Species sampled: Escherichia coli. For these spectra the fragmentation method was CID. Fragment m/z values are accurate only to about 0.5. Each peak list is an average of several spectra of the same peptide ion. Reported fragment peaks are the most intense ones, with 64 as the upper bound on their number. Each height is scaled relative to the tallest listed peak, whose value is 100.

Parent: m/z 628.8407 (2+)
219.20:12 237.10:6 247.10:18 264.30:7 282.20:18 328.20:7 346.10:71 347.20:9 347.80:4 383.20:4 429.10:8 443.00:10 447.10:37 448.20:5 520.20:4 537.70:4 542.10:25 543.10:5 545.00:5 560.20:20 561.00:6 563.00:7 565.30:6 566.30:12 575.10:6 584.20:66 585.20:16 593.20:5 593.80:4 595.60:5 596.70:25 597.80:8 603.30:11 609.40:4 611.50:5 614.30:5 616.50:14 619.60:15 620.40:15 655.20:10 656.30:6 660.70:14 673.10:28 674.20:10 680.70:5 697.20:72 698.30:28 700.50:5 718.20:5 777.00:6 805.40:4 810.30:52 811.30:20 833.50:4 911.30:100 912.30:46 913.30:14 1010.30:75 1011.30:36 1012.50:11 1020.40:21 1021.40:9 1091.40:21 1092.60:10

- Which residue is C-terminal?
  Methionine, written M.

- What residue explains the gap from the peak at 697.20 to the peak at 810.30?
  Gap 113.10: leucine or isoleucine (L/I), residue mass 113.08.

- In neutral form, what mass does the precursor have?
  Multiplying (m/z − 1.00728) by 2 gives a neutral mass of 1255.667 Da.

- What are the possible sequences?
  #1 M[Oxidation]VVTLIHPIAM[Oxidation] | 0.99

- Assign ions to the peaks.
  m/z 237.10: y(2)
m/z 247.10: b(2)
m/z 328.20: b(3)-H2O
m/z 346.10: b(3)
m/z 447.10: y(4) or b(4)
m/z 542.10: b(5)-H2O
m/z 543.10: b(5)-H2O iso1
m/z 560.20: b(5)
m/z 584.20: y(5)
m/z 585.20: y(5) iso1
m/z 619.60: p-H2O++
m/z 655.20: b(6)-H2O
m/z 656.30: b(6)-H2O iso1
m/z 673.10: b(6)
m/z 674.20: b(6) iso1
m/z 697.20: y(6)
m/z 698.30: y(6) iso1
m/z 810.30: y(7)
m/z 811.30: y(7) iso1
m/z 911.30: y(8)
m/z 912.30: y(8) iso1
m/z 1010.30: y(9)
m/z 1011.30: y(9) iso1
m/z 1020.40: b(9)
m/z 1021.40: b(9) iso1
m/z 1091.40: b(10)
m/z 1092.60: b(10) iso1

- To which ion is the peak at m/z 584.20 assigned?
  The peak at m/z 584.20 belongs to y(5), i.e. the last 5 residues (HPIAM), charge 1+.

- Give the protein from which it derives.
  Elongation factor Tu 2 (tufB, P0CE48), residues 359 to 369; number of other genes with the same peptide: 1.

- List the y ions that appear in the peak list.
  y2, y5, y6, y7, y8 and y9.

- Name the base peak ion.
  The m/z 911.30 peak is y(8), meaning the last 8 residues (TLIHPIAM), charge 1+.